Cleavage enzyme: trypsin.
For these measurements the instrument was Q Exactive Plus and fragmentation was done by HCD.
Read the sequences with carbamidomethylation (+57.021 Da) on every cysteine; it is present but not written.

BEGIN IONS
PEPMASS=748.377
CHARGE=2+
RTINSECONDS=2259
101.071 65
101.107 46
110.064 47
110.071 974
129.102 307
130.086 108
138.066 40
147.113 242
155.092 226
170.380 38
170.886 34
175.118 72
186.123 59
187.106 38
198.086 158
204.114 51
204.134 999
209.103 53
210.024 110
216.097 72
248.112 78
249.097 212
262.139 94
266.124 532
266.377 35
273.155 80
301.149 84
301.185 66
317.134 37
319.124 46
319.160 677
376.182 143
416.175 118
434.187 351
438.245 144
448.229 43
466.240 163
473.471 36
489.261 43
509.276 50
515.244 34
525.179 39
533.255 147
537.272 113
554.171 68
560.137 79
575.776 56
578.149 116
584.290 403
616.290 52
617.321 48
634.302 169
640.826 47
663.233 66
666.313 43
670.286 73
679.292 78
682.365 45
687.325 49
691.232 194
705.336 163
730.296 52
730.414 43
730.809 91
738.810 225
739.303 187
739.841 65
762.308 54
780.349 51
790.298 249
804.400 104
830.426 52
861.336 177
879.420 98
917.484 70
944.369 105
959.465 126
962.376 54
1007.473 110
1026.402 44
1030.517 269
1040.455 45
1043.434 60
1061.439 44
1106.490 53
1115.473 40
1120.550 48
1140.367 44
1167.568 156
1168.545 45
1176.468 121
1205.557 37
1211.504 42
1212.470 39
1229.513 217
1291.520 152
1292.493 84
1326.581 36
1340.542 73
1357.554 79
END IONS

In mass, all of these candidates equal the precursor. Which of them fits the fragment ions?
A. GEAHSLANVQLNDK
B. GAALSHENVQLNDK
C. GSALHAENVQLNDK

Option C: GSALHAENVQLNDK. Per candidate, the matched b and y ions number 10 for A, 12 for B and 18 for C.

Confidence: almost certain, 99%
Marked peaks:
  101.07 Q immonium
  101.11 K immonium
  110.07 H immonium
  129.10 y(1)-H2O
  130.09 y(1)-NH3
  147.11 y(1)
  198.09 b(3)-H2O
  216.10 b(3)
  262.14 y(2)
  376.18 y(3)
  438.25 a(5)
  448.23 b(5)-H2O
  466.24 b(5)
  489.26 y(4)
  509.28 a(6)
  537.27 b(6)
  575.78 y(10)-NH3^2+
  584.29 y(10)^2+
  617.32 y(5)
  640.83 y(11)^2+
  666.31 b(7)
  780.35 b(8)
  830.43 y(7)
  879.42 b(9)
  959.47 y(8)
  1007.47 b(10)
  1030.52 y(9)
  1120.55 b(11)
  1167.57 y(10)